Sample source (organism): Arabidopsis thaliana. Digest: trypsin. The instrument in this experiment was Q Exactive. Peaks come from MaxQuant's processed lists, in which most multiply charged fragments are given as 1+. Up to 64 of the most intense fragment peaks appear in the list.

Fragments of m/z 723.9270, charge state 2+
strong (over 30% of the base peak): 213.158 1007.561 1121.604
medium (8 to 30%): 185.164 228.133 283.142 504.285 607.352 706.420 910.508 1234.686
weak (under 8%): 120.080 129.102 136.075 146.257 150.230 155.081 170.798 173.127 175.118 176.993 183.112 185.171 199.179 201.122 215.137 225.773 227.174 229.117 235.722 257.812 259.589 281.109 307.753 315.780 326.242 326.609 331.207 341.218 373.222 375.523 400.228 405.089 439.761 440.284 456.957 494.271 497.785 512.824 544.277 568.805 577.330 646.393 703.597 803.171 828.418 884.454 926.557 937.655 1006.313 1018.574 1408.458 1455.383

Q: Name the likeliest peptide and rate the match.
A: VLINPGFVLYGVR (0.99)

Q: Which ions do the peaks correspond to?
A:
ion	m/z
immonium F	120.080
immonium Y	136.075
internal PG	155.081
y1	175.118
a2	185.164
internal LI-CO	199.179
b2	213.158
internal LI	227.174
internal IN	228.133
b3	326.242
y3	331.207
internal LIN	341.218
b4	440.284
y4	494.271
y9++	504.285
b6-NH3	577.330
y5	607.352
y6	706.420
y8	910.508
y9	1007.561
y10	1121.604
y11	1234.686

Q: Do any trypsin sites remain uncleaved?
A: No, none.

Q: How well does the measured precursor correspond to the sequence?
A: The expected m/z is 723.9270, making the error 0.0 ppm.